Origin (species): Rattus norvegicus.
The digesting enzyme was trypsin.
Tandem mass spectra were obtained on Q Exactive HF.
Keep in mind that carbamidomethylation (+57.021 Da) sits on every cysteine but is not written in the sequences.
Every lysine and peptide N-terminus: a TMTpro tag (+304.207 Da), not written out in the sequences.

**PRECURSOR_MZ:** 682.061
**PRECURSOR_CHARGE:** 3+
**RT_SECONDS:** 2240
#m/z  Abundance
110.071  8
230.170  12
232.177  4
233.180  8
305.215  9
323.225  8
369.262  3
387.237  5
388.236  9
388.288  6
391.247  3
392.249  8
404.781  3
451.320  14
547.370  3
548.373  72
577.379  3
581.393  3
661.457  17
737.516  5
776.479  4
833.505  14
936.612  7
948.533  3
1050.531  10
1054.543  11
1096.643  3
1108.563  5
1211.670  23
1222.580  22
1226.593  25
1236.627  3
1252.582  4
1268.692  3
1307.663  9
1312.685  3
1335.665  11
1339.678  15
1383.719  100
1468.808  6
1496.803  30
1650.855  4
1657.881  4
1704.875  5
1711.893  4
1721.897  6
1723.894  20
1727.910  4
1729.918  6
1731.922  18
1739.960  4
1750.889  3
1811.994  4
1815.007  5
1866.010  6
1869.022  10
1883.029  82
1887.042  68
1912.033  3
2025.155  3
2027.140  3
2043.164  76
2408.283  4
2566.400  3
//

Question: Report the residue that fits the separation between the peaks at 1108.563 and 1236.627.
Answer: Taking the difference yields 128.064, in agreement with glutamine (Q), residue mass 128.059.

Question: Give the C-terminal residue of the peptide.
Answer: K (lysine).

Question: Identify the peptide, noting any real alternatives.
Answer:
1. KAQCDGDIPK (0.99)

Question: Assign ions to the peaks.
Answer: {"cleaved tag": 305.215, "b1(2+)": 369.262, "b2(2+)": 404.781, "y1": 451.320, "y2": 548.373, "y3": 661.457, "b1": 737.516, "y4": 776.479, "y5": 833.505, "b3": 936.612, "y6": 948.533, "b4": 1096.643, "y7": 1108.563, "b5": 1211.670, "y8": 1236.627, "b6": 1268.692, "y9": 1307.663, "b7": 1383.719, "a8": 1468.808, "b8": 1496.803}